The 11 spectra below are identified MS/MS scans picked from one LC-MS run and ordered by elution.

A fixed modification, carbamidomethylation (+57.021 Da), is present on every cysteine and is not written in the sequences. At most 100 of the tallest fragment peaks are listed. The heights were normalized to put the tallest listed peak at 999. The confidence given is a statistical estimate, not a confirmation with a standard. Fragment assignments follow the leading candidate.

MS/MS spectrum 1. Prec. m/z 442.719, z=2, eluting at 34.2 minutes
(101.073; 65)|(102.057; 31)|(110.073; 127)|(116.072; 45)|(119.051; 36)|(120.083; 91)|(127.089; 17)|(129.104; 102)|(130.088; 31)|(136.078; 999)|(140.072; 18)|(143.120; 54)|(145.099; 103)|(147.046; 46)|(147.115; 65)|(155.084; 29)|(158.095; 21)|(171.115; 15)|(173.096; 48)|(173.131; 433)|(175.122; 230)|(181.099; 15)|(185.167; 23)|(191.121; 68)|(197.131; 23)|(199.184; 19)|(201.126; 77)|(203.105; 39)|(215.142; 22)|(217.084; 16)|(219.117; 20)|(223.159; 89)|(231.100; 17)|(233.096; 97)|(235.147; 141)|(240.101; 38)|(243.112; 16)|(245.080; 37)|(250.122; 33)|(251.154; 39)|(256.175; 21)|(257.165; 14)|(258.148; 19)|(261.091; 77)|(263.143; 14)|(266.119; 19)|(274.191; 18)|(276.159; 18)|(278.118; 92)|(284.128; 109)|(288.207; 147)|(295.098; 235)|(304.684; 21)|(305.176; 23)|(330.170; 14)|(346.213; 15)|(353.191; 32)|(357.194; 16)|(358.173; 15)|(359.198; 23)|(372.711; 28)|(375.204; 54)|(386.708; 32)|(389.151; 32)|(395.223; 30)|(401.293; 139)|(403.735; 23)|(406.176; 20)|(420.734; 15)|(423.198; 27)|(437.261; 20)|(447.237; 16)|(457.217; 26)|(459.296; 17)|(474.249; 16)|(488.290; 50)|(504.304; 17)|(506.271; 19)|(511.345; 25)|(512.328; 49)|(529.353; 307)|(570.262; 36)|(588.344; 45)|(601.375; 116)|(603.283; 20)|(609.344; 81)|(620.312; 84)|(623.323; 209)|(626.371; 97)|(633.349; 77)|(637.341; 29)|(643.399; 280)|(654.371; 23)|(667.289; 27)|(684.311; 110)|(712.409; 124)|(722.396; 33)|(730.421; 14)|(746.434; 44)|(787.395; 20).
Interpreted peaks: 102.06 imm. E | 120.08 imm. F | 129.10 y1-H2O | 130.09 y1-NH3 | 147.12 y1 | 173.13 a2 | 201.13 b2 | 258.15 y2-H2O | 276.16 y2 | 359.20 y3-CH4SO | 423.20 y3 | 506.27 y4-CH4SO | 570.26 y4 | 620.31 y5-CH4SO | 667.29 y5-NH3 | 684.31 y5
Candidate peptides:
* SLNFM(+15.99)EK	90%
Chemical formula: C38H61N9O13S

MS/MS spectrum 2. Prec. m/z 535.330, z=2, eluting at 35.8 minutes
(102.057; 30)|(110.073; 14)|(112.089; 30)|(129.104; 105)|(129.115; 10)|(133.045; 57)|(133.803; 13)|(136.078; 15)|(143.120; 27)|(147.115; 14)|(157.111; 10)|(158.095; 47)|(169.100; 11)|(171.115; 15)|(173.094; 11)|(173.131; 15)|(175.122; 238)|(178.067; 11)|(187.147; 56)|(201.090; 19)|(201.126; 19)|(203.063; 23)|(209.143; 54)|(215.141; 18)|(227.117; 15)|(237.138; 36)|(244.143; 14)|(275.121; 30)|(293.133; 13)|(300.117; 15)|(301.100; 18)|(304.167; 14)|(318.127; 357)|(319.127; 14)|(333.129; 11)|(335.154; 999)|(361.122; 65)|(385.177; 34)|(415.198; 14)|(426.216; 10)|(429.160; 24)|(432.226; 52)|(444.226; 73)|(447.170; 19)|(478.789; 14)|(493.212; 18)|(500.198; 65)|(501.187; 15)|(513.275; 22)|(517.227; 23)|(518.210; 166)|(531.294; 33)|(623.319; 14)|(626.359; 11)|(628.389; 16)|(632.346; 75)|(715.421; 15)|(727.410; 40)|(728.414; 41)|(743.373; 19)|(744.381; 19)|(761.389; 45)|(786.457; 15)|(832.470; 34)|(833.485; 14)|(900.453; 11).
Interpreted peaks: 112.09 imm. R-NH3 | 129.12 imm. R | 143.12 a2 | 157.11 y1-H2O | 158.10 y1-NH3 | 171.12 b2 | 175.12 y1 | 478.79 y9++ | 628.39 y5 | 715.42 y6 | 786.46 y7
Candidate peptides:
* IGLASPDKIR	90%
Chemical formula: C47H84N14O14
Likely co-fragmented peptide: TLKPATDIETVQER [z=3] - 215.14 b2 | 304.17 y2 | 432.23 y3 | 531.29 y4 | 632.35 y5 | 727.41 b7 | 761.39 y6

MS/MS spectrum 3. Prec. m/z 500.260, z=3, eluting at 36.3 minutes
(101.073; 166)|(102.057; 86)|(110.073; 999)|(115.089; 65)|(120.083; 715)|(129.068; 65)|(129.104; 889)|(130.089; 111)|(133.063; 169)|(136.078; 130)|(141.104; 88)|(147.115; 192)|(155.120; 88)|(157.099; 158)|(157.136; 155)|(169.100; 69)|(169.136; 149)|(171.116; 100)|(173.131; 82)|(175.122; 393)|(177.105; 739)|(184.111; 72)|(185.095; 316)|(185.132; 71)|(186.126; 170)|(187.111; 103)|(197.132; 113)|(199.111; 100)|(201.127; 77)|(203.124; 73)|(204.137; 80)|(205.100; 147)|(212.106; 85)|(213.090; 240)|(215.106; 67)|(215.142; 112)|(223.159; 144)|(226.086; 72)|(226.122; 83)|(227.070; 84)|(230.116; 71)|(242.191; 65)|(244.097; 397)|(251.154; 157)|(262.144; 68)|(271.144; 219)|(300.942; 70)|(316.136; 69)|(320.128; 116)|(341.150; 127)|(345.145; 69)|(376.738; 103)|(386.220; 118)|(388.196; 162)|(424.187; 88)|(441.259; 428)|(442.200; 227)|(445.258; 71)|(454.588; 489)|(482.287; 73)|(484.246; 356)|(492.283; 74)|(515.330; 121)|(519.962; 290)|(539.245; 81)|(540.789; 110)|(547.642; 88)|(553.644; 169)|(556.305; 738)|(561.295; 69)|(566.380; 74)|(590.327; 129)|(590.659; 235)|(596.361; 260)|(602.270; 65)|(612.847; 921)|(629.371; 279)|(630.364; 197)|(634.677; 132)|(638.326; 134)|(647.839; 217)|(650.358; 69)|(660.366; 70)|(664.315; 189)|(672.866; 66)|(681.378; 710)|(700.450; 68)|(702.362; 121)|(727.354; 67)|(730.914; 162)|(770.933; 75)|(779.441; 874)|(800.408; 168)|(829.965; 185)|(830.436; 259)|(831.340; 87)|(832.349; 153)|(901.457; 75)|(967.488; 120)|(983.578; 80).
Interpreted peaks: 101.07 imm. Q | 102.06 imm. E | 110.07 imm. H | 120.08 imm. F | 175.12 y1 | 177.11 a2 | 205.10 b2 | 271.14 internal QAA | 320.13 b3 | 445.26 y4 | 484.25 y8++ | 540.79 y9++ | 590.33 y10++ | 647.84 y11++ | 702.36 y6 | 967.49 y8
Candidate peptides:
* GFDVIHQQEQAAR	99%
Chemical formula: C64H99N21O21

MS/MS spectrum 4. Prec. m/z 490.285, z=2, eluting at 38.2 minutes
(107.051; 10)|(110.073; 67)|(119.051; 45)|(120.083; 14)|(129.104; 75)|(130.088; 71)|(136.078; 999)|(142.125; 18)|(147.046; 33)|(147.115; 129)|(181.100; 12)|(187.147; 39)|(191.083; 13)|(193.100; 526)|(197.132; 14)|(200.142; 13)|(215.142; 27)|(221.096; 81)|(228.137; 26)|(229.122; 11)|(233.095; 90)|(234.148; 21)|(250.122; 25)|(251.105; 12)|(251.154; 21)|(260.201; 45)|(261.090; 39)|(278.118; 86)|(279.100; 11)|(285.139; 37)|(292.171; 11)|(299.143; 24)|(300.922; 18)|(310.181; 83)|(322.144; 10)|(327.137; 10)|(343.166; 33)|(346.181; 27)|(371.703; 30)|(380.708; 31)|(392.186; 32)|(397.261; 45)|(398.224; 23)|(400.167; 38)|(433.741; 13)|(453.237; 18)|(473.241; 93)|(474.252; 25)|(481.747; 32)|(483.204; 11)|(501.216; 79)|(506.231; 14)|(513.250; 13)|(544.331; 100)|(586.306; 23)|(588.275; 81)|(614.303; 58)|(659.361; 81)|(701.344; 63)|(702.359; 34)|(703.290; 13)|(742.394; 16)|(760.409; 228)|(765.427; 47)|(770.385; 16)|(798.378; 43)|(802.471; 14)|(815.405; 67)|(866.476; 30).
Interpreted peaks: 129.10 y1-H2O | 130.09 y1-NH3 | 147.12 y1 | 187.15 a2 | 197.13 b2-H2O | 215.14 b2 | 234.15 y2 | 433.74 y8++ | 765.43 y7 | 802.47 y8-CH4SO | 866.48 y8
Candidate peptides:
* LTGM(+15.99)TLLSK	90%
Chemical formula: C42H78N10O14S

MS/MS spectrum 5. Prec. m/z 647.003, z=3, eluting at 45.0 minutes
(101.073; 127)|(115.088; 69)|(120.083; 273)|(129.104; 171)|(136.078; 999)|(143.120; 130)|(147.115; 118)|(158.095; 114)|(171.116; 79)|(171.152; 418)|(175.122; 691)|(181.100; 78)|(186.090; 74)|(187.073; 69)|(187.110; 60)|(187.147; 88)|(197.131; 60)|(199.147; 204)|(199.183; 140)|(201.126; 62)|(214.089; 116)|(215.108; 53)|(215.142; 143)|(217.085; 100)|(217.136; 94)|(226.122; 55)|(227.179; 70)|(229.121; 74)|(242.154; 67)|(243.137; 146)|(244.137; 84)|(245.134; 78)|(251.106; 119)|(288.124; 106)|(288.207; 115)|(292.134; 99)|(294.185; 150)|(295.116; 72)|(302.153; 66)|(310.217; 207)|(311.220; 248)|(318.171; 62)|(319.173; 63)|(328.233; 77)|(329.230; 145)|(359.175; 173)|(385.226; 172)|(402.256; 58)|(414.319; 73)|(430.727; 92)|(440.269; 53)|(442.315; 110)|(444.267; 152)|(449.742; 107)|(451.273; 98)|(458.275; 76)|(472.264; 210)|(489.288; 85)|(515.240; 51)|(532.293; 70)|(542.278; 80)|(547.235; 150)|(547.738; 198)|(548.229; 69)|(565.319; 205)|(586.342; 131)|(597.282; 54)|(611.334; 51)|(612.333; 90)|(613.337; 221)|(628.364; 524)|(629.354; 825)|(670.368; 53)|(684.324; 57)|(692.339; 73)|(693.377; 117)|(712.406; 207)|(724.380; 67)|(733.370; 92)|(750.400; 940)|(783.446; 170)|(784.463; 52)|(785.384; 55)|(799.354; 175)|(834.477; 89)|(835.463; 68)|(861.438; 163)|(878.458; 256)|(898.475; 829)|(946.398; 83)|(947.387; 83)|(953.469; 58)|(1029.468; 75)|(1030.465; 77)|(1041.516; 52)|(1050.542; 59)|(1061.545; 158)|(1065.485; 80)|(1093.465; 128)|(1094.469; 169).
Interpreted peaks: 101.07 imm. Q | 136.08 imm. Y | 158.10 y1-NH3 | 175.12 y1 | 201.13 a2 | 229.12 b2 | 288.21 y2 | 385.23 b3 | 449.74 b8++ | 451.27 y3 | 565.32 y4 | 613.34 b5 | 693.38 y5 | 712.41 b6 | 733.37 y6-NH3 | 750.40 y6 | 783.45 b7 | 861.44 y7-NH3 | 878.46 y7 | 898.48 b8 | 1041.52 y8 | 1061.55 b9
Candidate peptides:
* IDRIDVADYQGQNYLR	99%
Chemical formula: C84H131N25O28

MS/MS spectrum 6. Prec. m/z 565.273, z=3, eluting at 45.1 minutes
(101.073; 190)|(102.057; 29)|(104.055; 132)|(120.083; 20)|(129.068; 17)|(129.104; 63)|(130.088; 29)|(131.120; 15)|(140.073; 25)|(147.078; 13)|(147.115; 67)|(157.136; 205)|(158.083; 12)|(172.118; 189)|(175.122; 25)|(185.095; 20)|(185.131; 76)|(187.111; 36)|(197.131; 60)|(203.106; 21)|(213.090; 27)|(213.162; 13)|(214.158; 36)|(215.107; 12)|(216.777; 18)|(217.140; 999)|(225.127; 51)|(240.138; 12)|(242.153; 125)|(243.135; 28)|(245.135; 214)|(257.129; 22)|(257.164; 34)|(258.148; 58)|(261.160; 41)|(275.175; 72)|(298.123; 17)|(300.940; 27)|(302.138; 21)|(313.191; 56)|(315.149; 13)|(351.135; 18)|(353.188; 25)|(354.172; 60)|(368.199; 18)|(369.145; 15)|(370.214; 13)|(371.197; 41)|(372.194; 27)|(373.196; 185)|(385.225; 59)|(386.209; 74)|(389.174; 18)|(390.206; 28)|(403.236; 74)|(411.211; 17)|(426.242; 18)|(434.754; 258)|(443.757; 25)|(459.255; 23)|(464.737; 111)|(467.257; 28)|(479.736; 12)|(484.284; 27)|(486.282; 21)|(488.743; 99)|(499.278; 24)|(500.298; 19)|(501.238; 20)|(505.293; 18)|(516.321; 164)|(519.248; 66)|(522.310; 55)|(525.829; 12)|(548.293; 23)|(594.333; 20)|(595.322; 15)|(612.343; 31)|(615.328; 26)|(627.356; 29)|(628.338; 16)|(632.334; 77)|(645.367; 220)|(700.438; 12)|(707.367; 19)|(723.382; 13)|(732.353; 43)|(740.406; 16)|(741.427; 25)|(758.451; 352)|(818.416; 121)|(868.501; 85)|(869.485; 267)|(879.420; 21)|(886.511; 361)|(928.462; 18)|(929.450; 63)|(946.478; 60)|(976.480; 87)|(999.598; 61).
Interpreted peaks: 102.06 a1 | 120.08 imm. F | 175.12 y1 | 203.11 a2 | 213.09 b2-H2O | 459.26 y3 | 479.74 y8-H2O++ | 488.74 y8++ | 732.35 y6 | 879.42 y7 | 976.48 y8
Candidate peptides:
* ETSSVDVPFSADHFR	90%
Chemical formula: C74H108N20O26
Likely co-fragmented peptide: MIQLELQQK [z=2] - 147.12 y1 | 245.14 b2 | 275.18 y2 | 373.20 b3 | 403.24 y3 | 486.28 b4 | 516.32 y4 | 615.33 b5 | 645.37 y5 | 758.45 y6 | 886.51 y7 | 999.60 y8

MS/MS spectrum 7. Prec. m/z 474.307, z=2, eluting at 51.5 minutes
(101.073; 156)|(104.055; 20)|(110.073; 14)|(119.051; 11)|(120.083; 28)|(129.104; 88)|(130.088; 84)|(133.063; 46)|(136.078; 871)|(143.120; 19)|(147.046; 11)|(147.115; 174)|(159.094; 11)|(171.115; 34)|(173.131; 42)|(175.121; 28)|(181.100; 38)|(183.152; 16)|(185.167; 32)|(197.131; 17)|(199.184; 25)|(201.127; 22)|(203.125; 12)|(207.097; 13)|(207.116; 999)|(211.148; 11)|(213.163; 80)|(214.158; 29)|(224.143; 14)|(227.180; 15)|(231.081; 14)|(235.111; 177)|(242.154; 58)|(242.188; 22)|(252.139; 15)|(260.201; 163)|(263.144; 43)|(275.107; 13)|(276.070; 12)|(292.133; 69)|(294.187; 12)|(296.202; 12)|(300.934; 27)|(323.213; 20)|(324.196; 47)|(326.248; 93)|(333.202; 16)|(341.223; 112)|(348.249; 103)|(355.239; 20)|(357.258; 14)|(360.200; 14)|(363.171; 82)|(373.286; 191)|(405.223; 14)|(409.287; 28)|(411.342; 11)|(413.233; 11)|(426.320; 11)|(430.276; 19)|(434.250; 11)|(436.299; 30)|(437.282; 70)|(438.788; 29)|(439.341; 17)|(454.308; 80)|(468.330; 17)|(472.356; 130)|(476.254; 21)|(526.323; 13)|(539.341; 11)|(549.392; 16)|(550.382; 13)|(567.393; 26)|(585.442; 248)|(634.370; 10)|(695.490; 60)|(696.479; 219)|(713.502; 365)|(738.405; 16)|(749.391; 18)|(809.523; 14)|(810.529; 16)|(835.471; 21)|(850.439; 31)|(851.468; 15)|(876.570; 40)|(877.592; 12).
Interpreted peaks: 101.07 imm. Q | 129.10 y1-H2O | 130.09 y1-NH3 | 136.08 imm. Y | 147.12 y1 | 185.17 internal LV-CO | 199.18 internal LL-CO | 207.12 a2 | 213.16 internal LV | 214.16 internal QL-CO | 227.18 internal LL | 235.11 b2 | 242.15 internal QL | 242.19 y2-H2O | 260.20 y2 | 292.13 internal YQ | 326.25 internal LVL | 341.22 internal QLV | 357.26 y6++ | 363.17 b3 | 373.29 y3 | 430.28 y7-NH3++ | 438.79 y7++ | 454.31 internal QLVL | 472.36 y4 | 476.25 b4 | 585.44 y5 | 696.48 y6-NH3 | 713.50 y6 | 876.57 y7
Candidate peptides:
* AYQLVLLK	99%
Chemical formula: C46H78N10O11

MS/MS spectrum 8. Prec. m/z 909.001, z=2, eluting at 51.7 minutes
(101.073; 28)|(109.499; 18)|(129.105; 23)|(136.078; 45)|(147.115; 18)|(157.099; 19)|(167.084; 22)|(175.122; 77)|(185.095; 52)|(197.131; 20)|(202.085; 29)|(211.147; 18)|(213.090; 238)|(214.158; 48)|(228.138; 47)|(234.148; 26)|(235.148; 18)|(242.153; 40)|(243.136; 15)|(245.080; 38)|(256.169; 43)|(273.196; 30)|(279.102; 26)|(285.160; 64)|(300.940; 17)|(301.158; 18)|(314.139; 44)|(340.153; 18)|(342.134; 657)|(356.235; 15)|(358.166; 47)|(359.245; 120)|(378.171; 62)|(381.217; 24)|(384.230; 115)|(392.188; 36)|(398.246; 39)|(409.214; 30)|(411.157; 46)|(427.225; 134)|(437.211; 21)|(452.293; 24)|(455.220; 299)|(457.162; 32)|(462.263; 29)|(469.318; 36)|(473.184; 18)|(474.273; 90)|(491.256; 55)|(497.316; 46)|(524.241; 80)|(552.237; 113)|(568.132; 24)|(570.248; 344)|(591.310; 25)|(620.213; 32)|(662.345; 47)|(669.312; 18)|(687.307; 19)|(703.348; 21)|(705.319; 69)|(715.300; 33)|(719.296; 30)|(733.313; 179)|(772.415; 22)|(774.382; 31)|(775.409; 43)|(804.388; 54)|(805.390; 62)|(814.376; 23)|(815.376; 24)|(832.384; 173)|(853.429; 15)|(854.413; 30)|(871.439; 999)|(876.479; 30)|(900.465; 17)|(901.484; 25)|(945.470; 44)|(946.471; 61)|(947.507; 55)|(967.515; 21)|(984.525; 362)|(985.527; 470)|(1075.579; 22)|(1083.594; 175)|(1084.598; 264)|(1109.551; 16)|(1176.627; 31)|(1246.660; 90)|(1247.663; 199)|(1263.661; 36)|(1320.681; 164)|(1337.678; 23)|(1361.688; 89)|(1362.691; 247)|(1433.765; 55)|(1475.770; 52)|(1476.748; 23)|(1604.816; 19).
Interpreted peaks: 101.07 imm. Q | 129.11 a2 | 147.12 y1 | 157.10 b2 | 234.15 y2 | 256.17 b3 | 356.24 a4 | 384.23 b4 | 462.26 y4 | 469.32 a5 | 497.32 b5 | 591.31 y5 | 662.35 y6 | 772.42 y15-H2O++ | 876.48 y8 | 1075.58 y10 | 1176.63 y11 | 1263.66 y12 | 1320.68 y13 | 1433.77 y14
Candidate peptides:
* VGVQIGSTQATLAEDLSK	90%
Chemical formula: C77H133N21O29

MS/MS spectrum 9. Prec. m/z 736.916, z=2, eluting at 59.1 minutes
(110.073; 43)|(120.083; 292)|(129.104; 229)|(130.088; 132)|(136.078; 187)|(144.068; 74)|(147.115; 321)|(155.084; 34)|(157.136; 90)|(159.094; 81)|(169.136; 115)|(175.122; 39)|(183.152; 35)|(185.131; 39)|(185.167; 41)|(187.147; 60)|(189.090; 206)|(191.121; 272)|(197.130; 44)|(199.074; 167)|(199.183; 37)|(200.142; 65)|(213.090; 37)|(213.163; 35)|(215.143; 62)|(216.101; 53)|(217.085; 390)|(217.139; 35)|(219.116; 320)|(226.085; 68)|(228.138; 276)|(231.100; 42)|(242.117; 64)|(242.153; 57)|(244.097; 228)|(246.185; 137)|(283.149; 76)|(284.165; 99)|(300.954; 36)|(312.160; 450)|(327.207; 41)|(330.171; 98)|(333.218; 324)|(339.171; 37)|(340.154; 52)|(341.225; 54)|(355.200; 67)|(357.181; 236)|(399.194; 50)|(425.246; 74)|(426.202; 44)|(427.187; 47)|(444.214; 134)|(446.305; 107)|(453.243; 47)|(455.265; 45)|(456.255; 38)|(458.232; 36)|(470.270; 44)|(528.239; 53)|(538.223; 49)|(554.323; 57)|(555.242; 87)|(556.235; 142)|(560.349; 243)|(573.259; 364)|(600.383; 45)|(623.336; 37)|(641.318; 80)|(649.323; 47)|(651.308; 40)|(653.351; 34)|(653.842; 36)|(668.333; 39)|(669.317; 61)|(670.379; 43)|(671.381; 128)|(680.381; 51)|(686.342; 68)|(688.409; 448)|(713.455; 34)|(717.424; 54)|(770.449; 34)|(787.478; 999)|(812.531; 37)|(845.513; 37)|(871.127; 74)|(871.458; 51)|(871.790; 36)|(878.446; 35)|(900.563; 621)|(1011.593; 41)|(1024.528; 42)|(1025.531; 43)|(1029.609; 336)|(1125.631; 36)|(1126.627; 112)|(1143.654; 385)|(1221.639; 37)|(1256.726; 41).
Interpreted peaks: 129.10 y1-H2O | 130.09 y1-NH3 | 147.12 y1 | 185.17 internal IV-CO | 187.15 internal TL-CO | 189.09 a2 | 197.13 internal TL-H2O | 199.07 b2-H2O | 200.14 internal LN-CO | 213.16 internal IV | 215.14 internal TL | 216.10 internal NE-CO | 217.09 b2 | 226.09 internal NE-H2O | 228.14 internal LN | 244.10 internal NE | 246.19 y2 | 312.16 b3-H2O | 330.17 b3 | 333.22 y3 | 339.17 internal LNE-H2O | 341.23 internal IVQ | 357.18 internal LNE | 426.20 b4-H2O | 427.19 b4-NH3 | 444.21 b4 | 446.31 y4 | 455.27 internal IVQN | 456.26 internal NEIV | 458.23 internal TLNE | 470.27 internal LNEI | 556.24 b5-NH3 | 560.35 y5 | 573.26 b5 | 668.33 b6-H2O | 669.32 b6-NH3 | 671.38 y6-NH3 | 686.34 b6 | 688.41 y6 | 770.45 y7-NH3 | 787.48 y7 | 900.56 y8 | 1011.59 y9-H2O | 1029.61 y9 | 1126.63 y10-NH3 | 1143.65 y10
Candidate peptides:
* DTLNEIVQNLSVK	99%
Chemical formula: C63H109N17O23

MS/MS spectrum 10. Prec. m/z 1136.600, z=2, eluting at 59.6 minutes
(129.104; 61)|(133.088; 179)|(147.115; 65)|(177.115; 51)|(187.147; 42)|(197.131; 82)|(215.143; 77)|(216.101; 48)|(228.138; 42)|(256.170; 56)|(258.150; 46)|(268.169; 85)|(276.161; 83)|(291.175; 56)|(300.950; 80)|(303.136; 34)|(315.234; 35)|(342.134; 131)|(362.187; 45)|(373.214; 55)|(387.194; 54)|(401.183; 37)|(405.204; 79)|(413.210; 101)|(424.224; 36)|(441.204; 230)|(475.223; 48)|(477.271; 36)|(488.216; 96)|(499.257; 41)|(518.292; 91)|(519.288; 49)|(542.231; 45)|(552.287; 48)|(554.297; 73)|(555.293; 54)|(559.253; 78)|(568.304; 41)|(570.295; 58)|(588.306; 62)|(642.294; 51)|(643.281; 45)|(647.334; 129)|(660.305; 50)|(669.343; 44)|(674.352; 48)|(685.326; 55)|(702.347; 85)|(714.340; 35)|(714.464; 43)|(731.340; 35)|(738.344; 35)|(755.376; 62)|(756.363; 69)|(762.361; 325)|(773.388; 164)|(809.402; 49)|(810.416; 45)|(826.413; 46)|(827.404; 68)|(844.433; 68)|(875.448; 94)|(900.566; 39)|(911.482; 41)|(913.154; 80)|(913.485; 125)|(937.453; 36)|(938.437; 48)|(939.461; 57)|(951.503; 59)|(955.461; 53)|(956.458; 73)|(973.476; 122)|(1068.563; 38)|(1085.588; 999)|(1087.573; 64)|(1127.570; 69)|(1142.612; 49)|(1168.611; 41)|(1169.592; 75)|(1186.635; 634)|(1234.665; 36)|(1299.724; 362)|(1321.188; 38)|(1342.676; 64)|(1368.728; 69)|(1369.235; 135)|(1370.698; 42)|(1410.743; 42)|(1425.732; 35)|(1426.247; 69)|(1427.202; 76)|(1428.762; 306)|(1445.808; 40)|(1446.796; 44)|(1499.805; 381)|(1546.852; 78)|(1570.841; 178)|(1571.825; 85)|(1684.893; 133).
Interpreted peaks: 129.10 y1-H2O | 147.12 y1 | 187.15 a2 | 197.13 b2-H2O | 215.14 b2 | 216.10 internal SQ | 258.15 y2-H2O | 268.17 b3-H2O | 276.16 y2 | 303.14 internal SSQ | 373.21 b4 | 387.19 y3-H2O | 401.18 internal SQNA | 405.20 y3 | 518.29 y4 | 568.30 internal PLIDE | 570.30 b6-H2O | 588.31 b6 | 647.33 y5 | 674.35 a7 | 685.33 b7-NH3 | 702.35 b7 | 755.38 b8-H2O | 756.36 b8-NH3 | 762.36 y6 | 773.39 b8 | 826.41 b9-H2O | 827.40 b9-NH3 | 844.43 b9 | 875.45 y7 | 955.46 b10-H2O | 956.46 b10-NH3 | 973.48 b10 | 1068.56 y9-NH3 | 1085.59 y9 | 1168.61 y10-H2O | 1169.59 b12-H2O | 1186.64 y10 | 1299.72 y11 | 1410.74 y12-H2O | 1428.76 y12 | 1499.81 y13 | 1570.84 y14 | 1684.89 y15
Candidate peptides:
* ITASSQNAAELTPLIDELEEK	99%
Chemical formula: C97H162N24O38

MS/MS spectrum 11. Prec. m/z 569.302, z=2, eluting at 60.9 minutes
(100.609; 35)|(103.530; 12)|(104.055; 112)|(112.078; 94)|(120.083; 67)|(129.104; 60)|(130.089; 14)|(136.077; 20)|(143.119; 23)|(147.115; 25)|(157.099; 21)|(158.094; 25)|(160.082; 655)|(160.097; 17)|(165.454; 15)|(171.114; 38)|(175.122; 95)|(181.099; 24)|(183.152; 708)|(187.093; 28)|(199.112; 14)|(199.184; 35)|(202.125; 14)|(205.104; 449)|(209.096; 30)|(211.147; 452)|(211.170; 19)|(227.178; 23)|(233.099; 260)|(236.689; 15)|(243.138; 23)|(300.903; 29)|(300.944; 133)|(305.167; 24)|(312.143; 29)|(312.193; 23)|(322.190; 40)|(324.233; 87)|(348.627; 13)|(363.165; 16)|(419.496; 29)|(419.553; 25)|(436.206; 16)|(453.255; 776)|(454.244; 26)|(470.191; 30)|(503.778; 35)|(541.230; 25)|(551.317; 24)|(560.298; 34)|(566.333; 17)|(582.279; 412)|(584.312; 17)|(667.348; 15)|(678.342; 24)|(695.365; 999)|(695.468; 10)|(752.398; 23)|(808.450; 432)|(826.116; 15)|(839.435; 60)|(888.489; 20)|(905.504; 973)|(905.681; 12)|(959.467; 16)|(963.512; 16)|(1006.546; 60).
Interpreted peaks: 104.06 imm. M | 120.08 imm. F | 158.09 y1-NH3 | 171.11 internal TP-CO | 175.12 y1 | 181.10 internal TP-H2O | 183.15 internal PL-CO | 199.11 internal TP | 199.18 internal LL-CO | 205.10 a2 | 211.15 internal PL | 227.18 internal LL | 233.10 b2 | 243.14 internal LE | 305.17 y2-NH3 | 312.14 b3-H2O | 322.19 y2 | 324.23 internal PLL | 436.21 y3-NH3 | 453.26 y7++ | 503.78 y8++ | 560.30 p-H2O++ | 582.28 y4 | 678.34 y5-NH3 | 695.37 y5 | 808.45 y6 | 905.50 y7 | 1006.55 y8
Candidate peptides:
* MTPLLEMFR	99%
Chemical formula: C51H84N12O13S2

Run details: Conditions of this sample: material: bacterial cells; medium: meat simulation medium; time: exponential growth phase. The proteins were cleaved with trypsin. Spectra were recorded on Q Exactive HF-X using HCD fragmentation.